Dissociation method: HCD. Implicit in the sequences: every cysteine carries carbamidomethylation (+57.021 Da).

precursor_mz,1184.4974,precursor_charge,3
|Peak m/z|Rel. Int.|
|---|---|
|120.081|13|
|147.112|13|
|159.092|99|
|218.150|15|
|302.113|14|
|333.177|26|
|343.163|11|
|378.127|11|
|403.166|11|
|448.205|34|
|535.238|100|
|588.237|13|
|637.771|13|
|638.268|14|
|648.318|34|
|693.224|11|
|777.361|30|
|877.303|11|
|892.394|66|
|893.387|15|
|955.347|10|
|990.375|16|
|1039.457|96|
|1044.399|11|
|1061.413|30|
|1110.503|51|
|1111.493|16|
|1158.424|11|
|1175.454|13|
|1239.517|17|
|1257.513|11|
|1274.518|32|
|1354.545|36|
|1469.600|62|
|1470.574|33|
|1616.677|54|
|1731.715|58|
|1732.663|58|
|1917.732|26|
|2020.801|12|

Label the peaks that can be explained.
120.08: imm. F, 147.11: y1, 159.09: imm. W, 218.15: y2, 302.11: internal-WD, 333.18: y3, 378.13: internal-DFD, 448.21: y4, 535.24: y5, 648.32: y6, 777.36: y7, 877.30: b8, 892.39: y8, 990.38: b9, 1039.46: y9, 1044.40: b10-NH3, 1061.41: b10, 1110.50: y10, 1158.42: b11-NH3, 1175.45: b11, 1239.52: y11, 1257.51: b12-NH3, 1274.52: b12, 1354.55: y12, 1469.60: y13, 1616.68: y14, 1731.72: y15, 1917.73: y16

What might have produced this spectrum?
1) MGDNDNETLANVTSATWDFDDEAFDEISDDAK (high, 99%)

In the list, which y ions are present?
y1, y2, y3, y4, y5, y6, y7, y8, y9, y10, y11, y12, y13, y14, y15 and y16.

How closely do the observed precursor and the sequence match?
A theoretical m/z of 1184.4899 puts the error at +6.3 ppm.

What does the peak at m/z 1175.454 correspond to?
The ion b11 gives the peak at m/z 1175.454; it corresponds to the first 11 residues (MGDNDNETLAN), charge 1+.

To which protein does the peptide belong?
Myosin light chain kinase, smooth muscle (MYLK, Q15746), residues 1662 to 1693.